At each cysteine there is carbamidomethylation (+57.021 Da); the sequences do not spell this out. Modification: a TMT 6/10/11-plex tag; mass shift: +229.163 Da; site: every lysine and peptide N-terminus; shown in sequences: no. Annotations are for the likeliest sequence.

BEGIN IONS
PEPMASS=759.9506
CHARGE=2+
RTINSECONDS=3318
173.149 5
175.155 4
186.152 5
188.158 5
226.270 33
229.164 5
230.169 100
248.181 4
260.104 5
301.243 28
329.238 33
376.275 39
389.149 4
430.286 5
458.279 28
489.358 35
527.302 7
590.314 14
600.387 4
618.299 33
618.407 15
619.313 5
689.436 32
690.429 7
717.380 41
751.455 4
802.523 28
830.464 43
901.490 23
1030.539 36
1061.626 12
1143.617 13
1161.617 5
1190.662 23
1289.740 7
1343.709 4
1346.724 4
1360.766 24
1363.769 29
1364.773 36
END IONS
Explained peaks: 376.275: y1 +K; 489.358: y2 +L; 618.407: y3 +E; 689.436: y4 +A; 802.523: y5 +L; 1061.626: y7 +CV; 1190.662: y8 +E; 329.238: b1 +V; 458.279: b2 +E; 717.380: b4 +CV; 830.464: b5 +L; 901.490: b6 +A; 1030.539: b7 +E; 1143.617: b8 +L; 600.387: y3-H2O; 301.243: a1; 430.286: a2; 590.314: a3; 260.104: int(CV); 389.149: int(ECV); 230.169: tag ion
Proposed peptide: VECVLAELK (confidence 0.99)
Theoretical neutral mass: 1517.8893 Da | Precursor mass error: -1.7 ppm | Explained intensity: 71%

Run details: Derived from Homo sapiens. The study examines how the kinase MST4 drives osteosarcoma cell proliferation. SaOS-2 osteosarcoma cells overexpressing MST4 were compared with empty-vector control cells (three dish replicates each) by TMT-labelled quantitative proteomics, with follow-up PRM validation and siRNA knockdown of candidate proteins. Sample conditions: strain: SaOS-2; material: osteosarcoma cells; tmt mix: MST4 overexpression and empty vector control, three replicates each. Protein cleavage by trypsin. Mass spectrometer: Orbitrap Fusion. Fragmentation method: HCD.